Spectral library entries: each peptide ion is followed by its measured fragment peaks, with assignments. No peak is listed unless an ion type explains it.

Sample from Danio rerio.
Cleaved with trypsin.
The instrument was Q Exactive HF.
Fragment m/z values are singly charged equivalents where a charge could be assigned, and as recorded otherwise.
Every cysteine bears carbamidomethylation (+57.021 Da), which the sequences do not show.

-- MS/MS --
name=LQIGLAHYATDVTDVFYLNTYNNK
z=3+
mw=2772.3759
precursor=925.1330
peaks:
201.123/6 internal VT,
216.097/5 internal NT,
217.081/6 internal TD,
225.123/8 b2-NH3,
242.150/41 b2,
261.157/13 y2,
298.140/17 internal TDV-H2O,
316.150/11 internal TDV,
355.235/5 b3,
358.173/5 y3-NH3,
375.199/24 y3,
506.733/8 y8-NH3²⁺,
538.262/26 y4,
622.294/5 y5-NH3,
639.312/22 y5,
733.433/6 b7,
735.349/12 y6-H2O,
736.335/20 y6-NH3,
753.355/57 y6,
866.435/55 y7,
967.547/11 b9,
1012.464/48 y8-NH3,
1029.498/86 y8,
1159.538/24 y9-NH3,
1176.564/100 y9,
1183.609/15 b11,
1184.609/19 b11 iso1,
1257.610/20 y10-H2O,
1258.593/11 y10-NH3,
1275.623/5 y10,
1282.673/24 b12,
1390.641/18 y11,
1480.742/16 b14-H2O,
1491.698/7 y12,
1498.759/67 b14,
1597.805/18 b15
Assignment confidence: 99%

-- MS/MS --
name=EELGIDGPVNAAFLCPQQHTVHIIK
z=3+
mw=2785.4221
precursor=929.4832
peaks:
231.098/14 a2,
241.082/10 b2-H2O,
259.093/46 b2,
354.166/31 b3-H2O,
372.176/6 b3,
383.195/6 internal IDGP,
399.222/13 internal LGID,
411.188/36 b4-H2O,
429.199/34 b4,
510.341/14 y4,
600.849/7 y10²⁺,
710.462/7 y6,
846.452/12 y14²⁺,
1065.562/27 y19²⁺,
1066.073/50 y19²⁺ iso1,
1200.691/47 y10,
1360.720/100 y11,
1473.790/28 y12,
1620.870/12 y13,
1691.918/14 y14,
1876.983/26 y16,
2245.163/100 y20
Assignment confidence: 99%